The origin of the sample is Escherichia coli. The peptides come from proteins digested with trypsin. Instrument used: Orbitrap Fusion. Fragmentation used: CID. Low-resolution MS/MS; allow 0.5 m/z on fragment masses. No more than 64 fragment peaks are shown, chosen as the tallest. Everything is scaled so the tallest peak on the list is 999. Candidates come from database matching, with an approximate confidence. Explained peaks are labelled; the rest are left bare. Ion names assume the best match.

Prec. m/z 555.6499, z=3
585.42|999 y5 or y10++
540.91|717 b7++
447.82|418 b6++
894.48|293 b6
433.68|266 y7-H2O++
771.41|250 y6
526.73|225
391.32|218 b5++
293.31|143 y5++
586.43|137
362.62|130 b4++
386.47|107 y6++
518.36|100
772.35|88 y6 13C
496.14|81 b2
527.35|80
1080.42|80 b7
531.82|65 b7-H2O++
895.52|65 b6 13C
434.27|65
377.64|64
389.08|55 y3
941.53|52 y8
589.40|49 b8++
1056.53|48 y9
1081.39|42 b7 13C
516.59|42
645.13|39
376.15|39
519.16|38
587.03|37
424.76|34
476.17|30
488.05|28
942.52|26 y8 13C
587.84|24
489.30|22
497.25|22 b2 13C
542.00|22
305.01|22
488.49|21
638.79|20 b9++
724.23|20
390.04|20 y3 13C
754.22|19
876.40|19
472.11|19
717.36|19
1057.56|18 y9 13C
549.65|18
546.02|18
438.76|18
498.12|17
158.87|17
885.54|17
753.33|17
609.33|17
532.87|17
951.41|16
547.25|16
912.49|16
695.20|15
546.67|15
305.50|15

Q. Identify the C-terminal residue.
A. Arginine, symbol R.

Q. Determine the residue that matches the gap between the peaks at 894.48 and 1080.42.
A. Gap 185.94: tryptophan (W), residue mass 186.08.

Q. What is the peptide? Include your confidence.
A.
1. [+229.1629]-EHIDGLWPVLTR [very high, 99%]

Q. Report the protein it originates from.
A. Putative periplasmic trehalase (treA, Q8XDH7), residues 113 to 124.